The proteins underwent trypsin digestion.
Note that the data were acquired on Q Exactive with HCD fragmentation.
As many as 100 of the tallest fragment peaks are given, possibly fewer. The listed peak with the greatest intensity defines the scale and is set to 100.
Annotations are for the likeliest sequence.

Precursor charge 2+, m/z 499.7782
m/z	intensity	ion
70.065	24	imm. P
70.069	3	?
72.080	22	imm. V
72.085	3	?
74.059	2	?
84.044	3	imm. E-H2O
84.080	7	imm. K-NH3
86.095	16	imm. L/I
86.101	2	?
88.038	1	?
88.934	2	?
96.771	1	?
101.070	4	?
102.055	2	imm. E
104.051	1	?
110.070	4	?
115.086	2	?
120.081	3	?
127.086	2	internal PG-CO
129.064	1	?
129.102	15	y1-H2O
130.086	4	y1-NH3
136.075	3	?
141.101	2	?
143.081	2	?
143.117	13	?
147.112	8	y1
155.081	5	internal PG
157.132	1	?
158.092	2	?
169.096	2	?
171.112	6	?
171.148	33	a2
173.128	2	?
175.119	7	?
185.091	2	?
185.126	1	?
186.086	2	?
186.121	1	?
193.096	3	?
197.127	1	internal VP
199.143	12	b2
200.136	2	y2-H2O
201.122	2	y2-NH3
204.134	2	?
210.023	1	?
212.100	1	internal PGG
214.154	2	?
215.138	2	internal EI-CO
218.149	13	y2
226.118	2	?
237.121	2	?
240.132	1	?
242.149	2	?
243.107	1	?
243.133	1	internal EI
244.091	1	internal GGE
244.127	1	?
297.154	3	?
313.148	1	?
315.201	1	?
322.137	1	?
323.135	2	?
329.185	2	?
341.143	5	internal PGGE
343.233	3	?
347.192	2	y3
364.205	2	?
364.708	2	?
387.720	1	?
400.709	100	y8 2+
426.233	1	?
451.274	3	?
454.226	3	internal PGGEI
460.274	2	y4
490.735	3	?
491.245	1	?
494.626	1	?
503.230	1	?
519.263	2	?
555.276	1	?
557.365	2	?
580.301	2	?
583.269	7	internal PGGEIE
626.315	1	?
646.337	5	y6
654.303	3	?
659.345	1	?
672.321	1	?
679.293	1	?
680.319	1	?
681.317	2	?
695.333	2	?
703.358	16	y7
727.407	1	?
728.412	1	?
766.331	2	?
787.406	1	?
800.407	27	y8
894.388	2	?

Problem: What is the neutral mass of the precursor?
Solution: Using (m/z − 1.00728) × 2, the mass is 997.542 Da.

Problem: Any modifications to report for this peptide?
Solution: No, none to report.

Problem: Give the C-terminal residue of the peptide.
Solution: K = lysine.

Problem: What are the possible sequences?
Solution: VVPGGEIEAK, probability 99%

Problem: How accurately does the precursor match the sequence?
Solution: The deviation from the calculated m/z of 499.7795 is -2.6 ppm.